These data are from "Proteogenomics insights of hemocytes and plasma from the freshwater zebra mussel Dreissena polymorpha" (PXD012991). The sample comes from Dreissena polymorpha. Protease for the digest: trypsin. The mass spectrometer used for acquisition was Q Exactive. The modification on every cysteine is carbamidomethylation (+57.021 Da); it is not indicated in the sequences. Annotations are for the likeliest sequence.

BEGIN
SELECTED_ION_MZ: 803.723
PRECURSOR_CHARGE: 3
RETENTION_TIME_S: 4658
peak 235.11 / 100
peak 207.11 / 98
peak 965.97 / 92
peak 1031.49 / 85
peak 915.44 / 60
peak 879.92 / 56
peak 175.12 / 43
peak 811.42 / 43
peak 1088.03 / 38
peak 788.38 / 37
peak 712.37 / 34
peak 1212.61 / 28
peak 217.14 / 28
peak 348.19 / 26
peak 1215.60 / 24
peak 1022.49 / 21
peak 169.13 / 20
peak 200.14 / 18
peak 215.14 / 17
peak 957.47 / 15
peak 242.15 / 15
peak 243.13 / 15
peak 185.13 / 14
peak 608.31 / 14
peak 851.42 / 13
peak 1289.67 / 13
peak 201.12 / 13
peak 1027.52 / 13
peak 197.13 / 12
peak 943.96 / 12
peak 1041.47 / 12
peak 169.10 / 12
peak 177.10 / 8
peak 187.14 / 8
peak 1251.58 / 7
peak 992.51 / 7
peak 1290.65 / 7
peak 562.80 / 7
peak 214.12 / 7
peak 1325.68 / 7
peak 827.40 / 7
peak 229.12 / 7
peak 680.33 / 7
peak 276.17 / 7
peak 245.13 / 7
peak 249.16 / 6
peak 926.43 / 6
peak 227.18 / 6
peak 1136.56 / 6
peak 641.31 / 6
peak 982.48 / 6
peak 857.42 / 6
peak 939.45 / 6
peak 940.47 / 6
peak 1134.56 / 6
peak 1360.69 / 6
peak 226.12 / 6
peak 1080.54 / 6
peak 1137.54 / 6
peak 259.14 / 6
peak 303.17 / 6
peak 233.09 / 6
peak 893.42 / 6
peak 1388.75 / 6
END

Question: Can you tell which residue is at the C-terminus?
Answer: R, arginine.

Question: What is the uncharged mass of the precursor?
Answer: From (m/z − 1.00728) × 3 we get 2408.147 Da.

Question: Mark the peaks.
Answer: y1 175.12, y2 276.17, y5 641.31, y7 811.42, y8 926.43, y9 1041.47, y12^2 712.37, y14^2 851.42, y15^2 879.92, y16^2 915.44, y17^2 965.97, y18^2 1031.49, y19^2 1088.03, b2 235.11, b3 348.19, b11 1212.61, y2-NH3 259.14, y17-NH3^2 957.47, y18-H2O^2 1022.49, a2 207.11, int. DI-CO 201.12, int. IM-CO 217.14, int. II 227.18, int. DI 229.12, int. MT 233.09, int. IM 245.13

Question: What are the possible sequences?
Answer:
- AYIMTAGYDIIRDDGIMYATR, 99%

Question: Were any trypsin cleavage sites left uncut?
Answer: 1 missed: after R12.